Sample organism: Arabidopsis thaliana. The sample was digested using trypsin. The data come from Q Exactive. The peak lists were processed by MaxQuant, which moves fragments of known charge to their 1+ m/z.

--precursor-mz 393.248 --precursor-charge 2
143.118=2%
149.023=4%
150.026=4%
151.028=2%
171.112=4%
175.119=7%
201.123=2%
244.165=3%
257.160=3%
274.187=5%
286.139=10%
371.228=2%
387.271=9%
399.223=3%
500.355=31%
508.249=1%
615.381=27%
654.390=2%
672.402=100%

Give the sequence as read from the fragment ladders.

The precursor sits at m/z 393.248 with charge 2+, so the neutral mass is 784.481 Da.

y series, C-terminal residue first, counted from water plus a proton (19.018):
y1 175.119: +156.101 = R
y2 274.187: +99.068 = V
y3 387.271: +113.084 = L/I
y4 500.355: +113.084 = L/I
y5 615.381: +115.026 = D
y6 672.402: +57.021 = G
Gap between the last y ion and the whole peptide (MH+): 113.09 = L/I

The b ladder begins at 1.007 (a proton) and is read from the N-terminus:
b2 171.112: +170.105 = tentatively A + V, or G + L/I, order unknown
b3 286.139: +115.027 = D
b4 399.223: +113.084 = L/I
Remainder from the last b ion to MH+ minus water: 368.26 = an unread stretch

The peptide that matches is IGDLIVR, with a calculated mass of 784.481 Da. The steps do not tell L from I, so the letters chosen there are not shown by the ladders.

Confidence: high
Ions assigned: y1 at 175.119, y2 at 274.187, y3 at 387.271, y4 at 500.355, y5 at 615.381, y6 at 672.402, b2 at 171.112, b3 at 286.139, b4 at 399.223, y2-NH3 at 257.160, y6-H2O at 654.390, a2 at 143.118, a4 at 371.228